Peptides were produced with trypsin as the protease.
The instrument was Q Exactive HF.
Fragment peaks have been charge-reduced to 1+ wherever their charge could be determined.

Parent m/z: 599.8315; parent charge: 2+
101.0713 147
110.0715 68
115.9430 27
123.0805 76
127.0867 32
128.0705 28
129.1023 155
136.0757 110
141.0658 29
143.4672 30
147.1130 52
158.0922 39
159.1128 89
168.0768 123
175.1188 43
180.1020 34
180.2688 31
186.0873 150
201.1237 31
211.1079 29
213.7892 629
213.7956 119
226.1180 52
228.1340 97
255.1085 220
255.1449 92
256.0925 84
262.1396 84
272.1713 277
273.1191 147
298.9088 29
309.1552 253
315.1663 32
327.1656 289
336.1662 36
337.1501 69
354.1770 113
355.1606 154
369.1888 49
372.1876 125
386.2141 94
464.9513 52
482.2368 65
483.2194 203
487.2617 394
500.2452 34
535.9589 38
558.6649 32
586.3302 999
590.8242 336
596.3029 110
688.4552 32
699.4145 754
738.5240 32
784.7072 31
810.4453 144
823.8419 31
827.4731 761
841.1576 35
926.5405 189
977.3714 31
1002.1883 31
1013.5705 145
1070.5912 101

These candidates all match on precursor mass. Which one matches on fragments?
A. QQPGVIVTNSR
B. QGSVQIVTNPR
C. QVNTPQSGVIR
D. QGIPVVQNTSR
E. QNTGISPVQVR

B - QGSVQIVTNPR. A count of matched b and y ions gives 3 for A, 14 for B, 3 for C, 4 for D and 2 for E.

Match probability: 99%
Marked peaks: a1+ 101.0713 | a2+ 158.0922 | b2-H2O+ 168.0768 | y1+ 175.1188 | b2+ 186.0873 | VT internal 201.1237 | VQ internal 228.1340 | b3-H2O+ 255.1085 | y2-NH3+ 255.1449 | b3-NH3+ 256.0925 | y2+ 272.1713 | b3+ 273.1191 | SVQ internal 315.1663 | b4-H2O+ 354.1770 | b4-NH3+ 355.1606 | y3-NH3+ 369.1888 | b4+ 372.1876 | y3+ 386.2141 | b5-H2O+ 482.2368 | b5-NH3+ 483.2194 | y4+ 487.2617 | b5+ 500.2452 | y5+ 586.3302 | p-H2O++ 590.8242 | b6-NH3+ 596.3029 | y6+ 699.4145 | y7-NH3+ 810.4453 | y7+ 827.4731 | y8+ 926.5405 | y9+ 1013.5705 | y10+ 1070.5912